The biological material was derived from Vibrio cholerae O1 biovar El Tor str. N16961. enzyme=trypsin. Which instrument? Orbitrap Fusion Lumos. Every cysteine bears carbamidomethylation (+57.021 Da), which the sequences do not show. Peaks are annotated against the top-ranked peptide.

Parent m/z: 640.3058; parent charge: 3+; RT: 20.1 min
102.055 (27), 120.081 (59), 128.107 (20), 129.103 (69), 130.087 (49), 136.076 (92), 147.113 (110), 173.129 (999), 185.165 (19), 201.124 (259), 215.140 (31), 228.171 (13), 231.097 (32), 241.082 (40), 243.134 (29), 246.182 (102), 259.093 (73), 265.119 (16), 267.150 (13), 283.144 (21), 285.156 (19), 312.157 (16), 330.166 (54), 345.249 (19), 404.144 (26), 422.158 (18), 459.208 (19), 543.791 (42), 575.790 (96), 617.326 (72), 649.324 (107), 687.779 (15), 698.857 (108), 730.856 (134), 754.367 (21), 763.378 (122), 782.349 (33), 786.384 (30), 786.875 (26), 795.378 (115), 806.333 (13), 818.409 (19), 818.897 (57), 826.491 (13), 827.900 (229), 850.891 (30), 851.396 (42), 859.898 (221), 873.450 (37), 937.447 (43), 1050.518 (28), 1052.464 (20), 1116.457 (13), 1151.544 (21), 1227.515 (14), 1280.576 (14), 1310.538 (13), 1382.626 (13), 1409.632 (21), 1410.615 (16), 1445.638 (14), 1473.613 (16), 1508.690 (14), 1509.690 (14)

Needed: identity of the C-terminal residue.
Residue: lysine (K).

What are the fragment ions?
imm. E: 102.055
imm. F: 120.081
y(1)-H2O: 129.103
y(1)-NH3: 130.087
imm. Y: 136.076
y(1): 147.113
y(3)²⁺: 173.129
b(2): 201.124
internal LE-CO: 215.140
y(2)-H2O: 228.171
internal EE-CO: 231.097
internal EE-H2O: 241.082
internal LE: 243.134
y(2): 246.182
internal EE: 259.093
b(3)-H2O: 312.157
b(3): 330.166
y(3): 345.249
internal EEY-H2O: 404.144
internal EEY: 422.158
b(4): 459.208
y(10)-CH4SO²⁺: 543.791
y(10)²⁺: 575.790
y(11)-CH4SO²⁺: 617.326
y(11)²⁺: 649.324
y(12)-CH4SO²⁺: 698.857
y(12)²⁺: 730.856
y(13)-CH4SO²⁺: 763.378
y(13)²⁺: 795.378
y(14)-CH4SO²⁺: 827.900
y(14)-H2O²⁺: 850.891
y(14)-H2O²⁺ 13C: 851.396
y(14)²⁺: 859.898
y(8)-CH4SO: 873.450
y(8): 937.447

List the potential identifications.
SLEEYFGRPTSCM[Oxidation]VVK
Probability correct: 0.99

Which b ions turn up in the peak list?
b2, b3 and b4.

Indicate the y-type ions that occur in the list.
y1, y2, y3, y8, y10, y11, y12, y13 and y14.

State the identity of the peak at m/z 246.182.
m/z 246.182 is identified as y(2), representing the last 2 residues (VK), charge 1+.